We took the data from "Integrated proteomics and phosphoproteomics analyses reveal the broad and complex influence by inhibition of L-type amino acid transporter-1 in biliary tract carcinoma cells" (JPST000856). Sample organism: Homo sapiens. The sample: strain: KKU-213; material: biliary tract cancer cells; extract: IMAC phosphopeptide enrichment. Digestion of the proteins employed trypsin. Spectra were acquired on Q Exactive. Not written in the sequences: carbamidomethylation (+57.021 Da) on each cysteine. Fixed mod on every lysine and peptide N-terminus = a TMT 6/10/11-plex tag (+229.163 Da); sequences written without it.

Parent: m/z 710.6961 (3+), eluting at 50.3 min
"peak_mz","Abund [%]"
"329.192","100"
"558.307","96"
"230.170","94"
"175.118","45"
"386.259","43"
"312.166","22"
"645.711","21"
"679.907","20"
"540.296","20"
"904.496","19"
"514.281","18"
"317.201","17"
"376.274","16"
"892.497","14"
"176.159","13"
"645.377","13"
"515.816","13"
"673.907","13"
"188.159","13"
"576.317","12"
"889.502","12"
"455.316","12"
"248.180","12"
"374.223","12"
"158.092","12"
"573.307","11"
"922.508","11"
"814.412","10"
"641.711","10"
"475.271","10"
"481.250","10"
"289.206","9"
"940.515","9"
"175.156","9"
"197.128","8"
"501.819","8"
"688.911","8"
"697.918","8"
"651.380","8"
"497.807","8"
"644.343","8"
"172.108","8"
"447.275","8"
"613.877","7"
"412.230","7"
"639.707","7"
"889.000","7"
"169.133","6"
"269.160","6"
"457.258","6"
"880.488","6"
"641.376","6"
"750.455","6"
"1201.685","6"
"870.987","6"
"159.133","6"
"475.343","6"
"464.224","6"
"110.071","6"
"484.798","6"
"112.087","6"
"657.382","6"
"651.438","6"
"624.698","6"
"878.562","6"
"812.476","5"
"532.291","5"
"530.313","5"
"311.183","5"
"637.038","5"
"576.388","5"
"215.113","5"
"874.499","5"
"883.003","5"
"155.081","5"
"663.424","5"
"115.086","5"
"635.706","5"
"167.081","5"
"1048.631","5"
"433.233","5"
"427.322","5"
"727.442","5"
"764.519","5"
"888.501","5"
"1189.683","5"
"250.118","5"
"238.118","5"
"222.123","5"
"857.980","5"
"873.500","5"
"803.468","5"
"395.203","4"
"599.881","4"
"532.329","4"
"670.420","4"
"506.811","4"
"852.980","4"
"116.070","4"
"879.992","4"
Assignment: SGTTPKPVINS(ph)T(ph)PGR (near certain)
Chemical formula: C80[13C]8H152N22[15N]2O32P2
Calculated mass: 2129.0689 Da
Intensity explained: 45%
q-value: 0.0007
Protein match: Cell division cycle 5-like protein (CDC5L, Q99459)
Residues: 427-441
Measured neutral mass: 2129.066 Da
Residues the ladder does not order: P5-K6, P7-V8, S11-T12, P13-G14
Assigned peaks:
- 112.087: immonium R-NH3
- 158.092: y1-NH3
- 175.118: y1
- 215.113: y2-NH3
- 230.170: cleaved tag
- 289.206: a1
- 311.183: y3-H2O
- 312.166: y3-NH3
- 317.201: b1
- 329.192: y3
- 374.223: b2
- 412.230: y4-H3PO4
- 447.275: a3
- 457.258: b3-H2O
- 475.271: b3
- 506.811: b6-H2O²⁺
- 515.816: b6²⁺
- 558.307: b4-H2O
- 576.317: b4
- 613.877: b8²⁺
- 651.438: int(PKPV)
- 670.420: b9²⁺
- 727.442: b10²⁺
- 764.519: int(PKPVI)
- 878.562: int(PKPVIN)